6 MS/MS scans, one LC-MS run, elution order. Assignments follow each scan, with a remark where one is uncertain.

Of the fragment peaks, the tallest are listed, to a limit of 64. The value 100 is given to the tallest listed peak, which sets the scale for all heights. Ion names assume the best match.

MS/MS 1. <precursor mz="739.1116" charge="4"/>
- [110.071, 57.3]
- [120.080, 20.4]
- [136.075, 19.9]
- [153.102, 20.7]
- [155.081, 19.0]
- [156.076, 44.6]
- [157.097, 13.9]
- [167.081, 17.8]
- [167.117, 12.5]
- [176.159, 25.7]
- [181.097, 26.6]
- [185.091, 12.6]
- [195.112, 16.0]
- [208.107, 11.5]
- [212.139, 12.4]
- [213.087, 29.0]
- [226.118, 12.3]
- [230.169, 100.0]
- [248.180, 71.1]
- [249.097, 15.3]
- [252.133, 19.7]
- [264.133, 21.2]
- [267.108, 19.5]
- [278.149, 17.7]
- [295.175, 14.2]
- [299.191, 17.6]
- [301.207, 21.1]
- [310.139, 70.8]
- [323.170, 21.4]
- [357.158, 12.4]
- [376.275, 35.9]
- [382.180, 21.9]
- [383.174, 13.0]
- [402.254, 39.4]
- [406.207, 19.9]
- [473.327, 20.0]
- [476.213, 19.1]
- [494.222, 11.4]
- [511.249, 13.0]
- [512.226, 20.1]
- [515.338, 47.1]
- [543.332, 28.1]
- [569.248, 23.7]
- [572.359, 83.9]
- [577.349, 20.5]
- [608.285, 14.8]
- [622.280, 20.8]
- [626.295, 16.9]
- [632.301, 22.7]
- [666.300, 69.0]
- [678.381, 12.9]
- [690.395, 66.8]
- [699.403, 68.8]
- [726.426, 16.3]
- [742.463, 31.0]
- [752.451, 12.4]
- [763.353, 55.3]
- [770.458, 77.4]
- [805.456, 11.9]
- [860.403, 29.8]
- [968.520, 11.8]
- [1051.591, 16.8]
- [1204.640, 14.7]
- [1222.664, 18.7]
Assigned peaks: y1 +H at 156.076 | y4 +PMQ at 512.226 | y5 +G at 569.248 | y6 +P at 666.300 | y7 +P at 763.353 | y7^2 at 382.180 | y8 +P at 860.403 | b1 +(+229.16)-A at 301.207 | b2 +T at 402.254 | b3 +L at 515.338 | b4 +G at 572.359 | b6 +PT at 770.458 | y2-NH3 at 267.108 | b6-H2O at 752.451 | b9-H3PO4 at 1051.591 | a6 at 742.463 | internal PPG at 252.133 | internal PPD at 310.139 | internal PPQ at 323.170 | internal PMQ at 357.158 | internal PGPM at 383.174 | internal PPDPS at 494.222 | internal PPGPMQ at 608.285 | internal PPDPSQ at 622.280 | internal PPQPPD at 632.301 | imm. H at 110.071 | intact tag at 230.169
Interpretation: (+229.16)-ATLGPTPTT(+79.97)PPQPPDPSQPPPGPMQH via the M+1 peak
Chance of being right: 0.55
Next best: (+229.16)-ATLGPTPT(+79.97)TPPQPPDPSQPPPGPMQH via the M+1 peak 0.25; (+229.16)-ATLGPTPTTPPQPPDPS(+79.97)QPPPGPMQH via the M+1 peak 0.10

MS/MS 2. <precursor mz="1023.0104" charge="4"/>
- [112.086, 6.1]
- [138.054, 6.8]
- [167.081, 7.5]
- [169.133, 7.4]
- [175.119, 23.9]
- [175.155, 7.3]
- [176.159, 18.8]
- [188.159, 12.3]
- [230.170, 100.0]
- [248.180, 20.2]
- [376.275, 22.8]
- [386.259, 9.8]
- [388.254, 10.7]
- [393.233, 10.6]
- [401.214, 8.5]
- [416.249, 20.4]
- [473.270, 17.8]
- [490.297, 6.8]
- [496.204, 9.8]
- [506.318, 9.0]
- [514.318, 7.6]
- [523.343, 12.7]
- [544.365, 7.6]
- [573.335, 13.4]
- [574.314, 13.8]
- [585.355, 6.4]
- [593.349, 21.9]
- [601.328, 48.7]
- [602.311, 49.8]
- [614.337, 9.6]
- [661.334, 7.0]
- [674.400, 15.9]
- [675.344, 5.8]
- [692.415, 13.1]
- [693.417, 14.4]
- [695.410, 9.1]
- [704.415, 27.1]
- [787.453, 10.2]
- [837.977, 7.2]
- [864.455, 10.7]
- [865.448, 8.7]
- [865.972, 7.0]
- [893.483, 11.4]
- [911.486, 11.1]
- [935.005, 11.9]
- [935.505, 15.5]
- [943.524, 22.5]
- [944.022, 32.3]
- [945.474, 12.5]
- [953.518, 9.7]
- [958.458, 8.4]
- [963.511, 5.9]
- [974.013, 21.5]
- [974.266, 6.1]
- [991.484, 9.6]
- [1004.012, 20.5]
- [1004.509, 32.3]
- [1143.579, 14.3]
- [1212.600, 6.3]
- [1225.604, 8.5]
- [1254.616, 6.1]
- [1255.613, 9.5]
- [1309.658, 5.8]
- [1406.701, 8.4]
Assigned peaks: y1 +R at 175.119 | y3 +PE at 401.214 | y5 +GR at 614.337 | y8 +PLE at 953.518 | y10^2 +PK(+229.16) at 704.415 | b1 +(+229.16)-W at 416.249 | b2 +G at 473.270 | b3 +Q at 601.328 | y8-H2O at 935.505 | y10-H2O^2 at 695.410 | y12-H3PO4^2 at 787.453 | y13-H3PO4^2 at 837.977 | y15-H3PO4^2 at 943.524 | y21-NH3^2 at 1309.658 | b6-H3PO4 at 864.455 | b17-H3PO4^2 at 1004.012 | a1 at 388.254 | a3 at 573.335 | internal PPDAD at 496.204 | imm. R-NH3 at 112.086 | intact tag at 230.170 | y15-H3PO4^2 M+1 at 944.022 | b17-H3PO4^2 M+1 at 1004.509
Interpretation: (+229.16)-WGQPPS(+79.97)PTPVPRPPDADPNTPS(+79.97)PK(+229.16)PLEGRPER via the M+1 peak
Chance of being right: 0.45
Next best: (+229.16)-WGQPPSPT(+79.97)PVPRPPDADPNTPS(+79.97)PK(+229.16)PLEGRPER via the M+1 peak 0.40

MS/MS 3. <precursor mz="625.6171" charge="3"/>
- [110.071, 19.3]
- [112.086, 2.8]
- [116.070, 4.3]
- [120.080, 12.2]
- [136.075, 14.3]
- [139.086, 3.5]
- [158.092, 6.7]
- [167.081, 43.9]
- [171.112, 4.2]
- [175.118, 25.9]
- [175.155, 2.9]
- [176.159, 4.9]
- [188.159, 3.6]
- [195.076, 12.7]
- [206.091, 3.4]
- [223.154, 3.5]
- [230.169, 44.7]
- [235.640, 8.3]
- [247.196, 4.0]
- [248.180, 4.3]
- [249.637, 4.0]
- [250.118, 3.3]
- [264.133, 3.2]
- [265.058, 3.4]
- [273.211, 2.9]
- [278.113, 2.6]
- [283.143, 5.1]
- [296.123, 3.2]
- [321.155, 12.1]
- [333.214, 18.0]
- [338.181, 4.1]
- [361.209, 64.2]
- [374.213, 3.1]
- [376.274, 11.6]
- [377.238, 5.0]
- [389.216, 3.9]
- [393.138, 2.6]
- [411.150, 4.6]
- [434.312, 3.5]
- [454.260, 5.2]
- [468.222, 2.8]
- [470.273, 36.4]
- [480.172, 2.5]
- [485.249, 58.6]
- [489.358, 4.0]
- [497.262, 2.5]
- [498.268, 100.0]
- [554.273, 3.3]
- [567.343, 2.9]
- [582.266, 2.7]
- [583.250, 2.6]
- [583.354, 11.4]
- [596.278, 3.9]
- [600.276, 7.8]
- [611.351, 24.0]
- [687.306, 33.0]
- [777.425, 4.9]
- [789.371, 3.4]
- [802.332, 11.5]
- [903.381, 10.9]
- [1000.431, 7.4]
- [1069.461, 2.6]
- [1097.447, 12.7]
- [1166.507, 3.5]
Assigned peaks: y1 +R at 175.118 | y2 +Y at 338.181 | y3 +F at 485.249 | y4 +N(+0.98) at 600.276 | y5 +S at 687.306 | y6 +D at 802.332 | b1 +(+229.16)-M at 361.209 | b2 +H at 498.268 | b2^2 at 249.637 | b3 +L at 611.351 | y1-NH3 at 158.092 | y2-NH3 at 321.155 | y3-NH3 at 468.222 | y4-H2O at 582.266 | y4-NH3 at 583.250 | y9-H3PO4 at 1069.461 | y10-H3PO4 at 1166.507 | b5-H2O at 777.425 | b5-H2O^2 at 389.216 | a1 at 333.214 | a2 at 470.273 | a3 at 583.354 | imm. H at 110.071 | imm. R-NH3 at 112.086 | imm. F at 120.080 | imm. Y at 136.075 | intact tag at 230.169
Interpretation: (+229.16)-MHLPSPT(+79.97)DSN(+0.98)FYR
Chance of being right: 0.50

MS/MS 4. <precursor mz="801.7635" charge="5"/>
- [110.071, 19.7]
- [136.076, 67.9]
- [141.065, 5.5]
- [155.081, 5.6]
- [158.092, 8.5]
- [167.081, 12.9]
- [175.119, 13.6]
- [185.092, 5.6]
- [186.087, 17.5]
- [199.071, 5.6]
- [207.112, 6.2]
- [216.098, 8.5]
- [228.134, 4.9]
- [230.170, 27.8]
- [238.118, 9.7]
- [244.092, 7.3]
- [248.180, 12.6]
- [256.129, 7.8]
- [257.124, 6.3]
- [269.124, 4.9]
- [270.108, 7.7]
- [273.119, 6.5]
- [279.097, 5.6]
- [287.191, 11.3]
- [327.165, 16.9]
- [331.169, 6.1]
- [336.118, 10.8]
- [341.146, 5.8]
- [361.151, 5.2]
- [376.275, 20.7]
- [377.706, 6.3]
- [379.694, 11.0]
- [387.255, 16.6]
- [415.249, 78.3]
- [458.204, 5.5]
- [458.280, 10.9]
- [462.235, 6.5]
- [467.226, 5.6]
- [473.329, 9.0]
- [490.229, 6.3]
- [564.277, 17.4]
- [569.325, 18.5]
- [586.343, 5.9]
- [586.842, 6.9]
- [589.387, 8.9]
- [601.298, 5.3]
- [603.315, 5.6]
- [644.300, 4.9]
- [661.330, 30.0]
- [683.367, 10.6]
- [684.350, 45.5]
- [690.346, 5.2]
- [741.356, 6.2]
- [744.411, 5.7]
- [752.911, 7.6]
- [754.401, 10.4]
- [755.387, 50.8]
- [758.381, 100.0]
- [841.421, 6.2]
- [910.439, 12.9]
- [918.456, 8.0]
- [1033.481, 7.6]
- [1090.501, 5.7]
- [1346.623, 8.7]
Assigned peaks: y1 +R at 175.119 | y3 +YE at 467.226 | y4 +P at 564.277 | y5 +P at 661.330 | y5^2 at 331.169 | y6 +P at 758.381 | y6^2 at 379.694 | b1 +(+229.16)-G at 287.191 | b2 +Q at 415.249 | b4 +PG at 569.325 | b5 +N(+0.98) at 684.350 | b6 +A at 755.387 | b7 +Y at 918.456 | b8 +D at 1033.481 | b9 +G at 1090.501 | b12 +AGQ at 1346.623 | y1-NH3 at 158.092 | y5-NH3 at 644.300 | y6-NH3 at 741.356 | y7-H2O at 841.421 | a2 at 387.255 | internal PG at 155.081 | internal GQ at 186.087 | internal SQ at 216.098 | internal GAV at 228.134 | internal GN(+0.98)A at 244.092 | internal AGQ at 257.124 | internal PGN(+0.98) at 270.108 | internal SQG at 273.119 | internal YD at 279.097 | internal YDG at 336.118 | internal PGN(+0.98)A at 341.146 | imm. Y at 136.076 | intact tag at 230.170
Interpretation: (+229.16)-GQPGN(+0.98)AYDGAGQPS(+79.97)AAYLSMSQGAVANANSTPPPYER
Chance of being right: 0.90
Elemental formula: C165[13C]4H256N46[15N]O62PS
Bond coverage: 14 of 36

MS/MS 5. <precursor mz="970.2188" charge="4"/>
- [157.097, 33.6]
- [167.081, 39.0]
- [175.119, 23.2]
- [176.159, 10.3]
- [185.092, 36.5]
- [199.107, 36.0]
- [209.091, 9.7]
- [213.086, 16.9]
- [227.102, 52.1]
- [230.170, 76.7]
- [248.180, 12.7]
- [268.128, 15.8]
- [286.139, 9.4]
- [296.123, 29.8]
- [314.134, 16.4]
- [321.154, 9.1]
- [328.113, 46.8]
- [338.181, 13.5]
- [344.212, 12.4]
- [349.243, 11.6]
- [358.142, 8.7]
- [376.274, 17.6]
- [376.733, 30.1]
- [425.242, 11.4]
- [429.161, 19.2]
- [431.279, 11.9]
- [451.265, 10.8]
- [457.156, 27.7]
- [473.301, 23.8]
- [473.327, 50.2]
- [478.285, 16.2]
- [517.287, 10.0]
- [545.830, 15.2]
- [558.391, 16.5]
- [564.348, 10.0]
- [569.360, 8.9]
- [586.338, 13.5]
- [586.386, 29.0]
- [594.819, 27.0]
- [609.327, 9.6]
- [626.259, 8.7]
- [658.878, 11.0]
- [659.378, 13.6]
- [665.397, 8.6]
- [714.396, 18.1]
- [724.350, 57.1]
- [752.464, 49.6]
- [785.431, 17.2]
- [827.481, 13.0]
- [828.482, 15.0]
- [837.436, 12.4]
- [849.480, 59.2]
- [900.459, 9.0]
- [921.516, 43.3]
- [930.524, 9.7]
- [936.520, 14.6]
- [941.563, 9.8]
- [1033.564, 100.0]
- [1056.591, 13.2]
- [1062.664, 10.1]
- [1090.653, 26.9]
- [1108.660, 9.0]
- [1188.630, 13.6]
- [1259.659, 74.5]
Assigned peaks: y1 +R at 175.119 | y2 +Y at 338.181 | y3 +I at 451.265 | y4 +L at 564.348 | y5 +T at 665.397 | y7 +PS at 849.480 | y7^2 at 425.242 | y8 +S at 936.520 | y9 +P at 1033.564 | y9^2 at 517.287 | y11 +PE at 1259.659 | b2 +(+229.16)-SR at 473.301 | b3 +I at 586.386 | b8 at 1188.630 | b8^2 at 594.819 | y2-NH3 at 321.154 | b3-NH3 at 569.360 | b5-H3PO4 at 752.464 | b5-H3PO4^2 at 376.733 | b8-H3PO4 at 1090.653 | b8-H3PO4^2 at 545.830 | b10-H3PO4^2 at 658.878 | a3 at 558.391 | internal PST-H2O at 268.128 | internal PST at 286.139 | internal TPD-H2O at 296.123 | internal TPD at 314.134 | internal PDD at 328.113 | internal TPDD at 429.161 | internal PDDE at 457.156 | intact tag at 230.170 | b10-H3PO4^2 M+1 at 659.378
Interpretation: (+229.16)-SRIPS(+79.97)PLQPEM(+15.99)QGTPDDEPSEPEPSPSTLIYR via the M+2 peak
Chance of being right: 0.85
Elemental formula: C161[13C]4H261N41[15N]O61PS
Bond coverage: 12 of 31

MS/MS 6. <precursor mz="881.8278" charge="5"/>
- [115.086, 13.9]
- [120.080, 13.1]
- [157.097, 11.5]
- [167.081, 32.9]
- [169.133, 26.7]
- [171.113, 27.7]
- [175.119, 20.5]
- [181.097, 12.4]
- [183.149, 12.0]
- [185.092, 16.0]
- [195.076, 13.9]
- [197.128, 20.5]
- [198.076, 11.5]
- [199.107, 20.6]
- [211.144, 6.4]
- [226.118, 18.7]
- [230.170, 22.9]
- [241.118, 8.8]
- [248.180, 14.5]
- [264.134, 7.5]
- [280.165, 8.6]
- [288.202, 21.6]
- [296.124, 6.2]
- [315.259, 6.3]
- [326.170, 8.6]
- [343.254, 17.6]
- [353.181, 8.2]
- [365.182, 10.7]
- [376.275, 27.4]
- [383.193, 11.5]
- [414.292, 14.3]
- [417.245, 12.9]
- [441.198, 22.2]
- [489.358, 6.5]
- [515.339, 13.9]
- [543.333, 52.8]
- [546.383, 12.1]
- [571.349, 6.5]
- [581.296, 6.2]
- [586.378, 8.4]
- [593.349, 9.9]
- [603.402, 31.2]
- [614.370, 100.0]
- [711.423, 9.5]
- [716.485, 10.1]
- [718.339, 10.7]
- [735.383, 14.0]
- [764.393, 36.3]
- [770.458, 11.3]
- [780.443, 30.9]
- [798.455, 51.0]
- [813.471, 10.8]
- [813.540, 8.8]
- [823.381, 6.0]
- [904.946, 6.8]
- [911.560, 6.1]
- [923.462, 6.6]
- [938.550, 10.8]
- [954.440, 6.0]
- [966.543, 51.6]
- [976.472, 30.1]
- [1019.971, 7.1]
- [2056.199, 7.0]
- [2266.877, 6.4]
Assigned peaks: y1 +R at 175.119 | y2 +L at 288.202 | y3 +E at 417.245 | y6 +FAE at 764.393 | y8 +PD at 976.472 | b1 +(+229.16)-L at 343.254 | b2 +A at 414.292 | b3 +E at 543.333 | b4 +A at 614.370 | b5 +P at 711.423 | b6 +S at 798.455 | b8 +PA at 966.543 | b6-H2O at 780.443 | a1 at 315.259 | a3 at 515.339 | a4 at 586.378 | a6 at 770.458 | a8 at 938.550 | internal PS-CO at 157.097 | internal PS-H2O at 167.081 | internal PV-CO at 169.133 | internal LG at 171.113 | internal PT-H2O at 181.097 | internal PS at 185.092 | internal PV at 197.128 | internal PT at 199.107 | internal PQ at 226.118 | internal PVE at 326.170 | internal APSP at 353.181 | internal PSPT at 383.193 | internal PVED at 441.198 | imm. F at 120.080 | intact tag at 230.170
Interpretation: (+229.16)-LAEAPSPAPT(+79.97)PSPTPVEDLGPQTSTSPGRLS(+79.97)PDFAEELR via the M+1 peak
Chance of being right: 0.10
Next best: (+229.16)-LAEAPSPAPT(+79.97)PS(+79.97)PTPVEDLGPQTSTSPGRLSPDFAEELR via the M+1 peak 0.10; (+229.16)-LAEAPSPAPTPS(+79.97)PTPVEDLGPQTSTSPGRLS(+79.97)PDFAEELR via the M+1 peak 0.10; (+229.16)-LAEAPSPAPT(+79.97)PSPT(+79.97)PVEDLGPQTSTSPGRLSPDFAEELR via the M+1 peak 0.05

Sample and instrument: The sample material stems from Homo sapiens. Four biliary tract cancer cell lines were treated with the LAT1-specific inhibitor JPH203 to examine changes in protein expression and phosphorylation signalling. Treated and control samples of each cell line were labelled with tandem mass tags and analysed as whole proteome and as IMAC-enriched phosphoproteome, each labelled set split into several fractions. Recorded for this sample: strain: KKU-213; material: biliary tract cancer cells; extract: IMAC phosphopeptide enrichment. The protease used was trypsin. Source instrument: Q Exactive.